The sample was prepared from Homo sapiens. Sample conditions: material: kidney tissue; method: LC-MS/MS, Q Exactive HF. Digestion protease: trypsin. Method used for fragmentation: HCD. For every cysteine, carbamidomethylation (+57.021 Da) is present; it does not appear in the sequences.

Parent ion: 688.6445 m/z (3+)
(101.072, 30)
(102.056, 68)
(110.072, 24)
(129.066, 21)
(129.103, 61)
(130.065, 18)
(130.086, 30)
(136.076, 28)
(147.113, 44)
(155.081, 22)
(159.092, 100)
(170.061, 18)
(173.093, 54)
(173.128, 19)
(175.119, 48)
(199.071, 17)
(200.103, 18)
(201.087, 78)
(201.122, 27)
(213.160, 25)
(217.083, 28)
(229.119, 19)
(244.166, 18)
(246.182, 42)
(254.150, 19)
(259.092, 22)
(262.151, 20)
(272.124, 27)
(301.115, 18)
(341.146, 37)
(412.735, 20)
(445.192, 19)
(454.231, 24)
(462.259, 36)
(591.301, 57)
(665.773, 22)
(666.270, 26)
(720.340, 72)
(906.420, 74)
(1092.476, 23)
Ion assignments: 147.113: y1 +K, 246.182: y2 +V, 462.259: y4 +SE, 591.301: y5 +E, 720.340: y6 +E, 906.420: y7 +W, 1092.476: y9 +GE, 201.087: b2 +AE, 272.124: b3 +A, 129.103: y1-H2O, 130.086: y1-NH3, 341.146: b4-H2O, 454.231: b5-H2O, 173.093: a2, 129.066: int. AG, 173.128: int. SI-CO, 199.071: int. ES-H2O, 200.103: int. QA, 201.122: int. SI, 217.083: int. ES, 229.119: int. EV, 259.092: int. EE, 301.115: int. GAGD, 445.192: int. ESEV, 101.072: immonium Q, 102.056: immonium E, 159.092: immonium W
Best match: AEASIQAGAGDGEWEESEVK picked at isotope +1
Match confidence: probable, 90%
Mods: none; Formula: C86H131N23O36; Calculated mass: 2061.9127 Da; Intensity explained: 77%; Bonds covered: 9 of 19; Source protein: Neuroblast differentiation-associated protein AHNAK (AHNAK, Q09666); Position in protein: 5687-5706; Protein's organism: Homo sapiens; Stretches of unproven order: A1-E2, S4-D11, G12-E13, S17-E18